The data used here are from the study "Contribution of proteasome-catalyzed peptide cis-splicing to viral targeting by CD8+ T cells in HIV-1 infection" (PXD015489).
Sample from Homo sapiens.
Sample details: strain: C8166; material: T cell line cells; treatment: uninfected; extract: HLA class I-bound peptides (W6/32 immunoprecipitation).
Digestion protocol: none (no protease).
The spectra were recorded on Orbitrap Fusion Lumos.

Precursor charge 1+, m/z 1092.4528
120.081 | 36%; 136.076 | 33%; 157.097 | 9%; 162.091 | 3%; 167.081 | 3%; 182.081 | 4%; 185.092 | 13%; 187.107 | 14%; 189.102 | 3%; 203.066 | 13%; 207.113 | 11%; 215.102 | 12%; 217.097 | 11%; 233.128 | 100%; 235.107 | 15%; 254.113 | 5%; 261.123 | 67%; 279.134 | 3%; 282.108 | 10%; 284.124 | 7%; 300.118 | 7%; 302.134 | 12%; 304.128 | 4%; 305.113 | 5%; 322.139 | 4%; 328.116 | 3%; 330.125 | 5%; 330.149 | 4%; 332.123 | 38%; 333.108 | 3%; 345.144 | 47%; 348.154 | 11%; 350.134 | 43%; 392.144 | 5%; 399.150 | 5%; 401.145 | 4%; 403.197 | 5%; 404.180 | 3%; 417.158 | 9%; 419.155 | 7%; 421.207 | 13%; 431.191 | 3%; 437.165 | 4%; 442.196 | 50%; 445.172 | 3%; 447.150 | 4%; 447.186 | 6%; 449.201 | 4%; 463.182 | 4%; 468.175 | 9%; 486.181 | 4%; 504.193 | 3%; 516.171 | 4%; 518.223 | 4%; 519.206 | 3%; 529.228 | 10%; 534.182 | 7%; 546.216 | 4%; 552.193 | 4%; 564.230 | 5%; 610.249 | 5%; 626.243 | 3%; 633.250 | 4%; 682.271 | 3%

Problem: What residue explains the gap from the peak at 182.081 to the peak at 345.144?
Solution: The match is tyrosine (Y): gap 163.063, residue mass 163.063.

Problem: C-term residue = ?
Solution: Tyrosine [Y].

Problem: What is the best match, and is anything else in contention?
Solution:
- FSDVDSPYY - 0.99

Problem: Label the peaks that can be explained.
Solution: 120.081 -> F immonium, 136.076 -> Y immonium, 182.081 -> y1, 207.113 -> a2, 235.107 -> b2, 282.108 -> int DSP-H2O, 284.124 -> int SDV-H2O, 300.118 -> int DSP, 302.134 -> int SDV, 322.139 -> a3, 345.144 -> y2, 348.154 -> int SPY, 350.134 -> b3, 417.158 -> int SDVD, 421.207 -> a4, 431.191 -> b4-H2O, 442.196 -> y3, 449.201 -> b4, 463.182 -> int DSPY, 529.228 -> y4, 546.216 -> b5-H2O, 564.230 -> b5, 626.243 -> y5-H2O, 633.250 -> b6-H2O